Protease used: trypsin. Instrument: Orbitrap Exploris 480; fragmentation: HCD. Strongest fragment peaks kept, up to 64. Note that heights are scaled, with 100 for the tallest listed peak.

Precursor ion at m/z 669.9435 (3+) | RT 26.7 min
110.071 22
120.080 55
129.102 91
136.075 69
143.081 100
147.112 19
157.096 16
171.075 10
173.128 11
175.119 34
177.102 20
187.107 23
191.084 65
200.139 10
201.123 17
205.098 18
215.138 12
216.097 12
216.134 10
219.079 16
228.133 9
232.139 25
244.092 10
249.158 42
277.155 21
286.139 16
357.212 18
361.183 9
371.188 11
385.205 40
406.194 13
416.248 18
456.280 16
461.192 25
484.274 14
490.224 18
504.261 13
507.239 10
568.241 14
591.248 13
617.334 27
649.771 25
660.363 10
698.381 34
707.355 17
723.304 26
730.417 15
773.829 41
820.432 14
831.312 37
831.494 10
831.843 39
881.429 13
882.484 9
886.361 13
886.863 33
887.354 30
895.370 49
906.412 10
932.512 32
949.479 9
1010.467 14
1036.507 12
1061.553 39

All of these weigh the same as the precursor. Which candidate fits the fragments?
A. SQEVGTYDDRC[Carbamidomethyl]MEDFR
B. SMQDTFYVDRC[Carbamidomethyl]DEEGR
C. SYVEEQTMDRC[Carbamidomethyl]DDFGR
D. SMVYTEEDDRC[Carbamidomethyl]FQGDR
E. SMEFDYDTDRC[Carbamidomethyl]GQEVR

Answer B: SMQDTFYVDRC[Carbamidomethyl]DEEGR. The b and y ion matches total 2 for A, 11 for B, 2 for C, 3 for D and 3 for E.

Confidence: secure, 99%
Peak labels: {"Imm-F": 120.08, "Imm-Y": 136.08, "y1": 175.12, "a2": 191.08, "b2": 219.08, "y2": 232.14, "y3": 361.18, "y7^2": 461.19, "y4": 490.22, "y9^2": 568.24, "y10^2": 649.77, "y11^2": 723.30, "y12^2": 773.83, "y14-H2O^2": 886.36, "y14-NH3^2": 886.86, "y14^2": 895.37}